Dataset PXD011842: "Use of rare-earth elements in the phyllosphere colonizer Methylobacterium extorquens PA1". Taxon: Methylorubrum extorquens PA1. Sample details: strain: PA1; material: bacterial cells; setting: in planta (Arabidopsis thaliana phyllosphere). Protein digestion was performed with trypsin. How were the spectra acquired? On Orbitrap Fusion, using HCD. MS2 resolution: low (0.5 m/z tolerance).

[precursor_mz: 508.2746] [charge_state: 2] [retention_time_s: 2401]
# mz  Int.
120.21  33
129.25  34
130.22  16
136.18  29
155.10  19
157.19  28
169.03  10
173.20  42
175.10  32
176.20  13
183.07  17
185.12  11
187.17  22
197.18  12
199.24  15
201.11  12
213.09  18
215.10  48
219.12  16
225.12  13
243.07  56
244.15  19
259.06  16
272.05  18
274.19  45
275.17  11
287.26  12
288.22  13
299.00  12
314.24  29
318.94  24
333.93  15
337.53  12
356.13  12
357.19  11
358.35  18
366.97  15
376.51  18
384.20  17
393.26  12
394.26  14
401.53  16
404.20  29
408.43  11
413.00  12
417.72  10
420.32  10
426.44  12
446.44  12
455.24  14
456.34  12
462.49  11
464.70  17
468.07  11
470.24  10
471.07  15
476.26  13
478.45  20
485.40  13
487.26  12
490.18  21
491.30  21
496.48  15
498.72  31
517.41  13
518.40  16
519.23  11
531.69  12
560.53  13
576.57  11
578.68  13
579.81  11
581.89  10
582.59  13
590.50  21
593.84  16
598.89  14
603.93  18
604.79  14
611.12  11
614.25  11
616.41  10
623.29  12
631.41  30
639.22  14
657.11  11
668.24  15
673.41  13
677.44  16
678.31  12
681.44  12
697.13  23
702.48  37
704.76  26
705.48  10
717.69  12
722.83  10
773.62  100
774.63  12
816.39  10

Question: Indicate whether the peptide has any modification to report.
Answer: The answer is no.

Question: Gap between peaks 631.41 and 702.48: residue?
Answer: The distance between the peaks is 71.07, which fits the residue mass of alanine (A), 71.04.

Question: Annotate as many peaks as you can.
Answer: 175.10 y1, 274.19 y2, 518.40 y4, 631.41 y5, 702.48 y6, 773.62 y7, 243.07 b2, 314.24 b3, 225.12 b2-H2O, 215.10 a2, 774.63 y7 isotope

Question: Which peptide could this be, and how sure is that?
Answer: {"LEAAIEDVR": "near certain"}

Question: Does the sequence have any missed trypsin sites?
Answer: None.

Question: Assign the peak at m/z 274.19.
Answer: The peak at m/z 274.19 comes from y2, that is, the last 2 residues (VR), charge 1+.

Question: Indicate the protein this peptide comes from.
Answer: phosphoenolpyruvate--protein phosphotransferase (ptsP, A0A2N9AWY4), residues 220 to 228.

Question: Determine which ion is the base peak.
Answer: That's y7 at m/z 773.62, in other words the last 7 residues (AAIEDVR), charge 1+.